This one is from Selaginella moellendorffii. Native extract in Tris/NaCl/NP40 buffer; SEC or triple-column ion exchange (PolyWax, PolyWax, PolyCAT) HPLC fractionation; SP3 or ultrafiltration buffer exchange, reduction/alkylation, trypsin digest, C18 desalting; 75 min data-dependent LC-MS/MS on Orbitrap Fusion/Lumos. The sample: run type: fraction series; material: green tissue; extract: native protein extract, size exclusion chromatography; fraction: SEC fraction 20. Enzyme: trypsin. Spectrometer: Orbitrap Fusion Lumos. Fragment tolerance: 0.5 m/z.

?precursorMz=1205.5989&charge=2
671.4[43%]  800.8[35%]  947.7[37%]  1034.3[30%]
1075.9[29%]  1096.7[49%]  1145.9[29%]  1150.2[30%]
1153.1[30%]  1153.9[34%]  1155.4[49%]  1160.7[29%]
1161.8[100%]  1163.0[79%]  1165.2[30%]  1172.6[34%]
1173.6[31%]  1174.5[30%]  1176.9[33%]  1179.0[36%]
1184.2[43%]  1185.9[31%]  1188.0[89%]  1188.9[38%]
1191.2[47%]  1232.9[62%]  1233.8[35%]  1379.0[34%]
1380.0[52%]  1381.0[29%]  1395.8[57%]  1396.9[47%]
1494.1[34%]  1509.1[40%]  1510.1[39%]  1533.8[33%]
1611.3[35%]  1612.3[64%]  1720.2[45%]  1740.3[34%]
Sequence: EMASVLLSALYADVM[Oxidation]EPDQLAK
Est. probability: 0.90
Elemental formula: C105H172N24O36S2
Precursor mass error: +1.0 ppm
Share of listed intensity explained: 40%
Bonds covered: 8 of 21
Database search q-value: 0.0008
Observed mass: 2409.183 Da
Residues the ladder does not order: E1-M2, A3-A9, D13-V14, P17-K22
Fragment annotation:
y6 671.4
y7 800.8
y8 947.7
y20++ 1075.9
b11-H2O 1160.7
y10 1161.8
y10 isotope 1163.0
b11 1179.0
y11 1232.9
y11 isotope 1233.8
y12 1395.8
y12 isotope 1396.9
y13 1509.1
y13 isotope 1510.1